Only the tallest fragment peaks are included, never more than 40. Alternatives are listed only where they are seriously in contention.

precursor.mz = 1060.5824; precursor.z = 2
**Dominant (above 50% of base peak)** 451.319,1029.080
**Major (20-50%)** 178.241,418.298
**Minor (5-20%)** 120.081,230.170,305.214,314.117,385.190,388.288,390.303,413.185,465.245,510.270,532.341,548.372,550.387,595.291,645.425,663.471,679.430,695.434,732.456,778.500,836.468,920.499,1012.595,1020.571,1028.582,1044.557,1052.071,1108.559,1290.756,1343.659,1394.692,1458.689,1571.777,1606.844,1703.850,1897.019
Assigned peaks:
m/z 451.32: y1
m/z 550.39: y2
m/z 663.47: y3
m/z 778.50: y4
m/z 1012.60: y6
m/z 418.30: b1
m/z 532.34: b2
m/z 645.43: b3
m/z 732.46: b4
m/z 1108.56: b7
m/z 1044.56: b7-CH4SO
m/z 390.30: a1
m/z 1028.58: precursor-CH4SO 2+
m/z 1052.07: precursor-NH3 2+
m/z 305.21: cleaved tag
Top hit: [+304.2071]-LNLSM[+15.9949]NDAYDIVK[+304.2071]
Reliability: 99%
Could also be: n/a
Elemental formula: C81[13C]14H156N18[15N]4O29S
Mass error: +1.0 ppm
Intensity explained: 40%
Backbone bonds with an ion: 9 of 12
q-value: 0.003
Precursor neutral mass: 2119.150 Da

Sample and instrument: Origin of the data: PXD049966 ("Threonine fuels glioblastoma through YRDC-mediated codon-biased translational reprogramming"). organism=Homo sapiens. The study asks how threonine and the tRNA t6A-modifying enzyme YRDC support elevated translation in glioblastoma stem cells. Proteomes of patient-derived glioblastoma stem cells grown in control or threonine-altered medium were compared using multiplexed TMTpro labelling. Digestion protease: trypsin. Fragmentation: HCD; instrument: Orbitrap Fusion Lumos.